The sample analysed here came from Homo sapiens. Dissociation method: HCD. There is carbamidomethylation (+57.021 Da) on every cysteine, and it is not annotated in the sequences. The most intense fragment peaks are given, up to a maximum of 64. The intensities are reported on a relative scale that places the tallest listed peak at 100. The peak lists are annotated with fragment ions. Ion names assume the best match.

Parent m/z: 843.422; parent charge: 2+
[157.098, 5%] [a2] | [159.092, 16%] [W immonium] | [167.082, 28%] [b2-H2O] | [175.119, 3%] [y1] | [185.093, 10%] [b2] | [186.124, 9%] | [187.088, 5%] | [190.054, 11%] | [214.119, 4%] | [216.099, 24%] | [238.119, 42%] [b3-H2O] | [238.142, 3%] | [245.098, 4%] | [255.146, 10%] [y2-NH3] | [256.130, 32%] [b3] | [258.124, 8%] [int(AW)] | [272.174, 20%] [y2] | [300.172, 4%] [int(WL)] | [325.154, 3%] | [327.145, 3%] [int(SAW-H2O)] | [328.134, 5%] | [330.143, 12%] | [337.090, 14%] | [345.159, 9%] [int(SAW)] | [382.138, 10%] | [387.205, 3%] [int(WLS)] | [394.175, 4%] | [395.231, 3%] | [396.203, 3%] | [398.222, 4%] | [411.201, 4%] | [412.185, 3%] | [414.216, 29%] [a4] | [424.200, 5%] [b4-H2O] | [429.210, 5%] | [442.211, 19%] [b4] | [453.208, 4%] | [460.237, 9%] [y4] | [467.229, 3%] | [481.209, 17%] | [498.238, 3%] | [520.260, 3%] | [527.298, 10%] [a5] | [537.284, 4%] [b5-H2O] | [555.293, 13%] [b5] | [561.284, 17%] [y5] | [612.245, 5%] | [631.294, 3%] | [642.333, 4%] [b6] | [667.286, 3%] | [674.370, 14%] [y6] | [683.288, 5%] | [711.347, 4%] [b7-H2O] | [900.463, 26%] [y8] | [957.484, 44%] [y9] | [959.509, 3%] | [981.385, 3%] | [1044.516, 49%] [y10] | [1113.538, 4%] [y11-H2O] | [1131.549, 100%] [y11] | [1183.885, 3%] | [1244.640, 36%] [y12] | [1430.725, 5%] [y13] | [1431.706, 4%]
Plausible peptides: {"PSAWLSSGPELTGMPR": "99%"}
Calculated mass: 1684.8243 Da
Intensity explained: 75%
Bond coverage: 12 of 15
Protein: Ciliated left-right organizer ZP-N domains-containing protein (CIROZ, Q8N9H9)
Order not fixed by the main ion series: P1-S2, P9-E10, G13-M14